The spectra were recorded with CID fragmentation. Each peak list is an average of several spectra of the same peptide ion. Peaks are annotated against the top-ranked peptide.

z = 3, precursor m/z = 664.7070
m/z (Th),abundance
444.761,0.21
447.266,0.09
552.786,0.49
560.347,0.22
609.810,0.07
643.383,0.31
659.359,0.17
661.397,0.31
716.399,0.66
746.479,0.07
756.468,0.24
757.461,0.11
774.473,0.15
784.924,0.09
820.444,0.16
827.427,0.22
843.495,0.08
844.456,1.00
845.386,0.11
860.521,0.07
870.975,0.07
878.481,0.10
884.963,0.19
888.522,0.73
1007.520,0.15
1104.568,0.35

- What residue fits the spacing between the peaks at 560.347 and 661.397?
  The spacing of 101.050 matches threonine (T), whose residue mass is 101.048.

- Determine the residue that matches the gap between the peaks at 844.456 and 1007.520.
  The match is tyrosine (Y): gap 163.064, residue mass 163.063.

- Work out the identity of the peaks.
  y6 (716.40), y7 +Q (844.46), y8 +Y (1007.52), y9 +P (1104.57), y9(2+) (552.79), y10(2+) +N (609.81), y15(2+) (878.48), b4 (447.27), b5 +I (560.35), b6 +T (661.40), b7 +L (774.47), b8 +N (888.52), b8(2+) (444.76), y7-17 (827.43), b6-18 (643.38), b7-18 (756.47), a7 (746.48), a8 (860.52), b7-18 iso1 (757.46)

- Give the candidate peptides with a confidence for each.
  VHPLITLNPYQGNWVIK - very strong, 99%